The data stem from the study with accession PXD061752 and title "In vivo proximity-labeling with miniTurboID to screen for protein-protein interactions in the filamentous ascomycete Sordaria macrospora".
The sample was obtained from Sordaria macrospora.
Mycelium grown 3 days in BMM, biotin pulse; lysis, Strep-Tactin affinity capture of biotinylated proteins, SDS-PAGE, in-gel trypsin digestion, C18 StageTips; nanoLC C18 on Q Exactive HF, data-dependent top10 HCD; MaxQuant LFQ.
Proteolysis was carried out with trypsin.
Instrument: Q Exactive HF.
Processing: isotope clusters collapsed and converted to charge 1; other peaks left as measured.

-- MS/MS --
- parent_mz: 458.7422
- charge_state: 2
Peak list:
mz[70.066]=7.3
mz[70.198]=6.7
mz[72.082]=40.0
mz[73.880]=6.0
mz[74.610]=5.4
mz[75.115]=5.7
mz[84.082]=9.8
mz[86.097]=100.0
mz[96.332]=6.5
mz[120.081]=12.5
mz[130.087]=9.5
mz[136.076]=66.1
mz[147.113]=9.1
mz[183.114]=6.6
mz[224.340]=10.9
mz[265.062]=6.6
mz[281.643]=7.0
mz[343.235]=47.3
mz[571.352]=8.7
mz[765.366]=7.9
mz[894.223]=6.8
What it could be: {"(-17.03)-QAYIDPVK": "high, 90%"}
Chemical formula: C43H65N9O13 | Precursor mass error: -0.4 ppm | Share of listed intensity explained: 77% | Bond coverage: 3 of 7 | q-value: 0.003 | Organism: Sordaria macrospora | Precursor neutral mass: 915.470 Da | Residues whose order the peaks leave open: Q1-Y3, I4-D5, P6-V7
Assignments:
ion	m/z
y1	147.11
y3	343.24
y5	571.35
y1-NH3	130.09
imm. P	70.07
imm. V	72.08
imm. K-NH3	84.08
imm. L/I	86.10
imm. Y	136.08